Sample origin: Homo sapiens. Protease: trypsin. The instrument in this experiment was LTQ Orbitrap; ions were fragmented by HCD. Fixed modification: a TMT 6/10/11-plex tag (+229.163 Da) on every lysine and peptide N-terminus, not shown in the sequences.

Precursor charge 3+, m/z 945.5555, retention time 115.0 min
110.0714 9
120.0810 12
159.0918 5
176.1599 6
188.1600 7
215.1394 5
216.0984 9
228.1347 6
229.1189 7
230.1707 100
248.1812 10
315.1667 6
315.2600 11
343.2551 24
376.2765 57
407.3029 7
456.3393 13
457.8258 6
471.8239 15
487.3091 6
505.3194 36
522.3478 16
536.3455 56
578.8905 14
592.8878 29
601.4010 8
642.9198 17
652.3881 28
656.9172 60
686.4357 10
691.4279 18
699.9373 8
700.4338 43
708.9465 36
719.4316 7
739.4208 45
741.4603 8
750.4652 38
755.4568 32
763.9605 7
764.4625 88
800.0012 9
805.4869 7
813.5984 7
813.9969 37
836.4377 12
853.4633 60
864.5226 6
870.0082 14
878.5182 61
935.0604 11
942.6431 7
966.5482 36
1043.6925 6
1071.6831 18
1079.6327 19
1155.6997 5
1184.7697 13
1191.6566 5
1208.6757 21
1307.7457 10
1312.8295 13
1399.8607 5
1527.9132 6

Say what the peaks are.
120.0810  F immonium
216.0984  QS internal
228.1347  QV internal
229.1189  VE internal
230.1707  intact tag
315.1667  SQV internal
315.2600  a1
343.2551  b1
376.2765  y1
407.3029  b3++
456.3393  b2
471.8239  b4++
487.3091  y2-H2O
505.3194  y2
536.3455  b5++
592.8878  b6++
652.3881  y3
656.9172  b7++
691.4279  b8-H2O++
700.4338  b8++
739.4208  y4
755.4568  b9-H2O++
764.4625  b9++
805.4869  b10-NH3++
813.5984  b3
813.9969  b10++
836.4377  y5-NH3
853.4633  y5
870.0082  b11-NH3++
878.5182  b11++
935.0604  b12++
942.6431  b4
966.5482  y6
1043.6925  a5
1071.6831  b5
1079.6327  y7
1184.7697  b6
1191.6566  y8-NH3
1208.6757  y8
1307.7457  y9
1312.8295  b7
1399.8607  b8
1527.9132  b9

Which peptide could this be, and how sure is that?
LIKEELQSQVELLNSFEK (prob. 0.99)

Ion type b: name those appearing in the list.
b1, b2, b3, b4, b5, b6, b7, b8, b9, b10, b11 and b12.

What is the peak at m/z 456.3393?
That's b2 at m/z 456.3393, in other words the first 2 residues (LI), charge 1+.

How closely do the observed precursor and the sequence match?
Calculated m/z 945.5543 implies an error of +1.3 ppm.